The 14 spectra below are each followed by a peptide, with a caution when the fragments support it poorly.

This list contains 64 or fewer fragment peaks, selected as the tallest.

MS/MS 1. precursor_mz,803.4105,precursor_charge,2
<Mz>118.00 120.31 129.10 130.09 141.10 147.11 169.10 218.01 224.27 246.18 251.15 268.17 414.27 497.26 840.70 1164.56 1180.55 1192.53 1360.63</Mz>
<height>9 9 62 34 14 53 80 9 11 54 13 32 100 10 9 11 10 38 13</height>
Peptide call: KEEREEDYLPAVK
Probability: 0.90
Theoretical neutral mass: 1604.8046 Da
Assignments: 129.10 [y1-H2O], 130.09 [y1-NH3], 141.10 [int(PA-CO)], 147.11 [y1], 169.10 [int(PA)], 246.18 [y2], 268.17 [int(PAV)], 414.27 [y4], 1164.56 [a9], 1192.53 [b9], 1360.63 [b11]

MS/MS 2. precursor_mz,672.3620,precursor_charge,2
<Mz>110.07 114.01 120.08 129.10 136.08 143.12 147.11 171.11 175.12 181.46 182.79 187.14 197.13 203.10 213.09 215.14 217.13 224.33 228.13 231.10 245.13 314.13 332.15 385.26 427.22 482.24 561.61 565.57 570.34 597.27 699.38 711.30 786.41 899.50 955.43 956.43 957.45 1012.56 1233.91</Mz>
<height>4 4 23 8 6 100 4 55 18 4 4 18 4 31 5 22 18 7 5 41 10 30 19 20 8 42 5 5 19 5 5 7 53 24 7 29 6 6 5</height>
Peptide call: TETLLSEGQPLR
Probability: 0.99
Theoretical neutral mass: 1342.7092 Da
Assignments: 175.12 [y1], 187.14 [int(TL-CO)], 197.13 [int(TL-H2O)], 203.10 [a2], 213.09 [b2-H2O], 215.14 [int(TL)], 231.10 [b2], 314.13 [b3-H2O], 332.15 [b3], 385.26 [y3], 427.22 [b4-H2O], 570.34 [y5], 699.38 [y6], 786.41 [y7], 899.50 [y8]

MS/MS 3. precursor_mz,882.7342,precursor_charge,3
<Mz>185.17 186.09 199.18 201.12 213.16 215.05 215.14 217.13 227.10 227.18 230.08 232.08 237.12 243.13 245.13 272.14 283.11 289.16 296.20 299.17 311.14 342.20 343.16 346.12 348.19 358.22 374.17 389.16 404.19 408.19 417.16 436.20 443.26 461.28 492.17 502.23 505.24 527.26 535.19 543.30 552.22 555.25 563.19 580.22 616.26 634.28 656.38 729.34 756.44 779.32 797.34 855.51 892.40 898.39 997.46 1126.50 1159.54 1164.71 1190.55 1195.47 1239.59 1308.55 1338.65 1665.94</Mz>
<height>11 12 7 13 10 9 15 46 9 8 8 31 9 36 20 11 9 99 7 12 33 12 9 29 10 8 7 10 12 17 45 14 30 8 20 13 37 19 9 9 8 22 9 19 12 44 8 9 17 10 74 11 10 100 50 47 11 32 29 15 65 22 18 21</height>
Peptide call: AC[+57.0215]NAYGTDLDNLVLEVTYETDNR
Probability: 0.99
Theoretical neutral mass: 2645.1915 Da
Assignments: 185.17 [int(LV-CO)], 186.09 [int(NA)], 201.12 [int(VT)], 213.16 [int(LV)], 215.14 [int(LE-CO)], 230.08 [int(DN)], 232.08 [b2], 243.13 [int(LE)], 272.14 [y2-NH3], 289.16 [y2], 342.20 [int(VLE)], 343.16 [int(LDN)], 346.12 [b3], 389.16 [a4], 404.19 [y3], 417.16 [b4], 505.24 [y4], 563.19 [b5-NH3], 580.22 [b5], 634.28 [y5], 797.34 [y6], 898.39 [y7], 997.46 [y8], 1126.50 [y9], 1195.47 [b11], 1239.59 [y10], 1308.55 [b12], 1338.65 [y11]

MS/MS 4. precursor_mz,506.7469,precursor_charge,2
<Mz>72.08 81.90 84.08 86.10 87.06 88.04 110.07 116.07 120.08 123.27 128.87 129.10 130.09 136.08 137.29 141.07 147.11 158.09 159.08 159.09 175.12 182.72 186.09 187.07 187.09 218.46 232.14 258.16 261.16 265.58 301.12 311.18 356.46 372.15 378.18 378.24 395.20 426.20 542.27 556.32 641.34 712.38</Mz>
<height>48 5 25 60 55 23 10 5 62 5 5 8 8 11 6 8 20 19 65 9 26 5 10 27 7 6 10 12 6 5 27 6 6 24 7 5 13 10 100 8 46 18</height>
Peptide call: DANAVFYGR
Probability: 0.99
Theoretical neutral mass: 1011.4774 Da
Assignments: 72.08 [imm(V)], 87.06 [imm(N)], 88.04 [a1], 120.08 [imm(F)], 136.08 [imm(Y)], 158.09 [y1-NH3], 159.08 [a2], 175.12 [y1], 186.09 [int(AN)], 187.07 [b2], 232.14 [y2], 301.12 [b3], 372.15 [b4], 378.18 [y3-NH3], 395.20 [y3], 542.27 [y4], 641.34 [y5], 712.38 [y6]

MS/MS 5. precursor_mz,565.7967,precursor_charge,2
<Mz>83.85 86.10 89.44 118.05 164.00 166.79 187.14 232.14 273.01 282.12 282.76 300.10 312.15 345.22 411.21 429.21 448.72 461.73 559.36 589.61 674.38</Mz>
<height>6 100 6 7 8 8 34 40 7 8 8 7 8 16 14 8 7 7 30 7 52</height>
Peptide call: [-17.0265]-QMTIDTLLGR
Probability: 0.90
Theoretical neutral mass: 1129.5801 Da
Assignments: 86.10 [imm(L/I)], 232.14 [y2], 345.22 [y3], 559.36 [y5], 674.38 [y6]

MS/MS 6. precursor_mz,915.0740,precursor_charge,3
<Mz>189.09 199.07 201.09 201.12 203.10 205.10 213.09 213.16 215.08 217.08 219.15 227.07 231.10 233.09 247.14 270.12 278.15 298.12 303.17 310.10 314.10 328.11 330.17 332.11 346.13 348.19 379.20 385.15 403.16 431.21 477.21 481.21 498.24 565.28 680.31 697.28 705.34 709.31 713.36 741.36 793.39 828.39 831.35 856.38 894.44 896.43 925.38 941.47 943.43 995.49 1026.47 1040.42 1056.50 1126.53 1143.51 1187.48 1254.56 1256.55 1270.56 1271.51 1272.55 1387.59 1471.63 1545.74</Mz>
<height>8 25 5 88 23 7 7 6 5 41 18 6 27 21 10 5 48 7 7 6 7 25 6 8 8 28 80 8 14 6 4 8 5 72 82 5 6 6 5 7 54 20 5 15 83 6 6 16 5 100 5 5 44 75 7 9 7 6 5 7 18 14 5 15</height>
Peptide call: TVFVEHDLDSEDTEMTTIDWTMK
Probability: 0.99
Theoretical neutral mass: 2742.2041 Da
Assignments: 189.09 [int(SE-CO)], 199.07 [int(SE-H2O)], 201.12 [b2], 203.10 [int(TT)], 205.10 [int(MT-CO)], 213.09 [int(TE-H2O)], 215.08 [int(MT-H2O)], 217.08 [int(SE)], 219.15 [int(VF-CO)], 231.10 [int(TE)], 233.09 [int(MT)], 247.14 [int(VF)], 278.15 [y2], 314.10 [int(DSE-H2O)], 328.11 [int(EDT-H2O)], 330.17 [int(TID)], 332.11 [int(DSE)], 346.13 [int(EDT)], 348.19 [b3], 379.20 [y3], 385.15 [int(DWT-H2O)], 403.16 [int(DWT)], 431.21 [int(TTID)], 481.21 [int(VEHD)], 498.24 [y8^2], 565.28 [y4], 680.31 [y5], 713.36 [b6], 793.39 [y6], 828.39 [b7], 894.44 [y7], 925.38 [b16^2], 941.47 [b8], 995.49 [y8], 1056.50 [b9], 1126.53 [y9], 1143.51 [b10], 1254.56 [b11-H2O], 1272.55 [b11], 1387.59 [b12], 1471.63 [y12]

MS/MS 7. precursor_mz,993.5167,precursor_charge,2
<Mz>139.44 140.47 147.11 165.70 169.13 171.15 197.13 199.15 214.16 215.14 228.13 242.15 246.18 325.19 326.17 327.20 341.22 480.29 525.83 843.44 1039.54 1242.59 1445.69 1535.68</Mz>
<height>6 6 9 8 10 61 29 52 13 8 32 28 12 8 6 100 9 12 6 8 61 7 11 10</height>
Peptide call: VVQLTGFSDPVYAEAYVK
Probability: 0.90
Theoretical neutral mass: 1985.0146 Da
Assignments: 147.11 [y1], 169.13 [int(PV-CO)], 171.15 [a2], 197.13 [int(PV)], 199.15 [b2], 214.16 [int(QL-CO)], 215.14 [int(LT)], 228.13 [int(VQ)], 242.15 [int(QL)], 246.18 [y2], 327.20 [b3], 341.22 [int(VQL)], 480.29 [y4], 843.44 [y7], 1039.54 [y9], 1445.69 [y13]

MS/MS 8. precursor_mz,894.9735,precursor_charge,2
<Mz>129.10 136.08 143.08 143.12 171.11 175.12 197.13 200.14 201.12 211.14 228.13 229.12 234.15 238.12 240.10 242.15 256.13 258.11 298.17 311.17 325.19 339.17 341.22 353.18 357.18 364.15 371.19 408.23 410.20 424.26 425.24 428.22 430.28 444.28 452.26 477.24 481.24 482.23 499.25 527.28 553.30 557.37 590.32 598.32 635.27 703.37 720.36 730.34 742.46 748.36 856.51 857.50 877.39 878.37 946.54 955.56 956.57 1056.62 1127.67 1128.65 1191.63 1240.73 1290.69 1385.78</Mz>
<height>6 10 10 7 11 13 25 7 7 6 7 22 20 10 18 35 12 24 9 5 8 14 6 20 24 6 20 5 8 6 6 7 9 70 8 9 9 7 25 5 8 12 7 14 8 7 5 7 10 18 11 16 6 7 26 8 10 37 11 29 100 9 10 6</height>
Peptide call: AAVEQVPTGSYELPLSK
Probability: 0.99
Theoretical neutral mass: 1787.9305 Da
Assignments: 129.10 [y1-H2O], 136.08 [imm(Y)], 143.08 [b2], 234.15 [y2], 238.12 [int(PTG-H2O)], 242.15 [b3], 256.13 [int(PTG)], 298.17 [int(VPT)], 325.19 [int(QVP)], 339.17 [int(VEQ-H2O)], 353.18 [b4-H2O], 357.18 [int(VEQ)], 371.19 [b4], 428.22 [int(AVEQ)], 444.28 [y4], 481.24 [b5-H2O], 499.25 [b5], 557.37 [y5], 598.32 [b6], 635.27 [int(PTGSYE)], 1191.63 [y11], 1290.69 [y12]

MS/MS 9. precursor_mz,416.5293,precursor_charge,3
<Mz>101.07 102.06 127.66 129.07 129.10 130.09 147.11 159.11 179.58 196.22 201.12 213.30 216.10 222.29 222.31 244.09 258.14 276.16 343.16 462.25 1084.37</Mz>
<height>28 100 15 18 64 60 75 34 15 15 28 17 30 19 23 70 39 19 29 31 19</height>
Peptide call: NEVEEGQSVEK
Probability: 0.99
Theoretical neutral mass: 1246.5677 Da
Assignments: 101.07 [imm(Q)], 102.06 [imm(E)], 129.10 [y1-H2O], 130.09 [y1-NH3], 147.11 [y1], 216.10 [a2], 244.09 [b2], 258.14 [y2-H2O], 276.16 [y2], 343.16 [b3], 462.25 [y4]

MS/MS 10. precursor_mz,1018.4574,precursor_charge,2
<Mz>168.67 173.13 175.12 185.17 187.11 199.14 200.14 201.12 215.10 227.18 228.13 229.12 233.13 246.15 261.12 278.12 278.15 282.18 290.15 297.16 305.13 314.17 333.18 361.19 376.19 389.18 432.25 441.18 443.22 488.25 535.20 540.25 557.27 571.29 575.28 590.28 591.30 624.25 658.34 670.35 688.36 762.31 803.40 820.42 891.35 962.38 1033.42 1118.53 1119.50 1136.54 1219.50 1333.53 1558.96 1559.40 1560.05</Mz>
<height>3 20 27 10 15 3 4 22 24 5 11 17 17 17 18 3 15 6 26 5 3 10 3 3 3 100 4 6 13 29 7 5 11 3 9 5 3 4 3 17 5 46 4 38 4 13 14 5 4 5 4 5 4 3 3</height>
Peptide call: DVVEFLNWAAEPEMDDR
Probability: 0.99
Theoretical neutral mass: 2034.8993 Da
Assignments: 175.12 [y1], 187.11 [a2], 215.10 [b2], 290.15 [y2], 314.17 [b3], 443.22 [b4], 590.28 [b5], 762.31 [y6], 891.35 [y7], 962.38 [y8], 1033.42 [y9], 1219.50 [y10], 1333.53 [y11]

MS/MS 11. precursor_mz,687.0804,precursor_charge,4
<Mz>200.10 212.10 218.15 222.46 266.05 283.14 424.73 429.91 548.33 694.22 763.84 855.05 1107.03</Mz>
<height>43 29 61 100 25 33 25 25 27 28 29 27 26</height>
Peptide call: QAAQSWGATEGQAELKDEQAGEEIAK
Probability: 0.60
Assignments: 200.10 [b2], 218.15 [y2]

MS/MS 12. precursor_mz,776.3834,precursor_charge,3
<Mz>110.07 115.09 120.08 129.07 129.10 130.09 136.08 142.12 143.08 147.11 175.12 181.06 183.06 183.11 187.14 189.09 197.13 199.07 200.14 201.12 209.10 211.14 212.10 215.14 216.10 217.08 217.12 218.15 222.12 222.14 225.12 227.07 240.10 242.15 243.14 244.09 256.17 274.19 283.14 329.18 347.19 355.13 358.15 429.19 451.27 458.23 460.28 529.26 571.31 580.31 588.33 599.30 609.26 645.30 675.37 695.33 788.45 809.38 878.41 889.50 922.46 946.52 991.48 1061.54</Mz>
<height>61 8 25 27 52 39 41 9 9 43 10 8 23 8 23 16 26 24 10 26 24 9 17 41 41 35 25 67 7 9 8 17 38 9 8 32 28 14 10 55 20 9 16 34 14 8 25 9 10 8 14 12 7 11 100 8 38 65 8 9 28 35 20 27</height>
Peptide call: LTVHEDNLSEQDGTISQLEAK
Probability: 0.99
Theoretical neutral mass: 2326.1288 Da
Assignments: 110.07 [imm(H)], 129.10 [y1-H2O], 130.09 [y1-NH3], 147.11 [y1], 187.14 [a2], 189.09 [int(SE-CO)], 197.13 [b2-H2O], 199.07 [int(SE-H2O)], 200.14 [y2-H2O], 201.12 [y2-NH3], 215.14 [b2], 216.10 [int(SQ)], 217.08 [int(SE)], 218.15 [y2], 225.12 [int(LE-H2O)], 242.15 [int(QL)], 243.14 [int(LE)], 244.09 [int(QD)], 329.18 [y3-H2O], 347.19 [y3], 451.27 [b4], 458.23 [int(LSEQ)], 460.28 [y4], 571.31 [y5-NH3], 580.31 [b5], 588.33 [y5], 675.37 [y6], 695.33 [b6], 788.45 [y7], 809.38 [b7], 889.50 [y8], 922.46 [b8], 946.52 [y9], 991.48 [b9-H2O], 1061.54 [y10]

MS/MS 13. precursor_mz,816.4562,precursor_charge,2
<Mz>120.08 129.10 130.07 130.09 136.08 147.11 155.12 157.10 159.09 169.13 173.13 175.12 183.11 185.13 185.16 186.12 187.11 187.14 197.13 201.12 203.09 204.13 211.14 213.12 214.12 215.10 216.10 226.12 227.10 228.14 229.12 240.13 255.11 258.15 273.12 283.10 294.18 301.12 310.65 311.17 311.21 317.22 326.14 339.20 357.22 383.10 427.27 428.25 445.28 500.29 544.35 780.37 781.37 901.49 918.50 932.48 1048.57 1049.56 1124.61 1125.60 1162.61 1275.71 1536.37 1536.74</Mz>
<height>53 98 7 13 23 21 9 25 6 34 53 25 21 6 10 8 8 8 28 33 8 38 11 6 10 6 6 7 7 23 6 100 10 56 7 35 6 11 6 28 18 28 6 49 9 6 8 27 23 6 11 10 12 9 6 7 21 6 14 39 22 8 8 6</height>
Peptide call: GVTVLNFDELVQLGK
Probability: 0.99
Theoretical neutral mass: 1630.8930 Da
Assignments: 120.08 [imm(F)], 129.10 [a2], 130.09 [y1-NH3], 147.11 [y1], 157.10 [b2], 173.13 [int(VT-CO)], 183.11 [int(VT-H2O)], 186.12 [y2-H2O], 187.11 [y2-NH3], 201.12 [int(VT)], 204.13 [y2], 228.14 [int(LN)], 240.13 [b3-H2O], 258.15 [b3], 317.22 [y3], 339.20 [b4-H2O], 357.22 [b4], 427.27 [y4-H2O], 428.25 [y4-NH3], 445.28 [y4], 544.35 [y5], 901.49 [y8], 1048.57 [y9], 1162.61 [y10], 1275.71 [y11]

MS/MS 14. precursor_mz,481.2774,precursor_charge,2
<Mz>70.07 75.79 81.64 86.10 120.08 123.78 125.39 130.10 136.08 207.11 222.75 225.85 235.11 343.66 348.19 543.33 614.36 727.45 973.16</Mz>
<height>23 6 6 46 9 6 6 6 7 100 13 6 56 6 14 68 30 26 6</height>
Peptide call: SFLAPTLGR
Probability: 0.90
Theoretical neutral mass: 960.5393 Da
Assignments: 70.07 [imm(P)], 86.10 [imm(L/I)], 120.08 [imm(F)], 207.11 [a2], 235.11 [b2], 348.19 [b3], 543.33 [y5], 614.36 [y6], 727.45 [y7]

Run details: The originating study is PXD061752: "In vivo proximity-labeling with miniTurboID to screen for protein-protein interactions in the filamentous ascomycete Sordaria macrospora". The sample under study is from Sordaria macrospora. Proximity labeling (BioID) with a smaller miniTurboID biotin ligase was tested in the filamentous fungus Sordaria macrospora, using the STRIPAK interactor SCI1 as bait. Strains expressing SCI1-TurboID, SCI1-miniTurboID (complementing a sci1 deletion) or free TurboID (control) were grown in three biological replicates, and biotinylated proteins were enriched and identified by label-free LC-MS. Digestion enzyme: trypsin. Which instrument? Q Exactive HF. Fragments with a clear isotope pattern were recalculated as singly charged ions.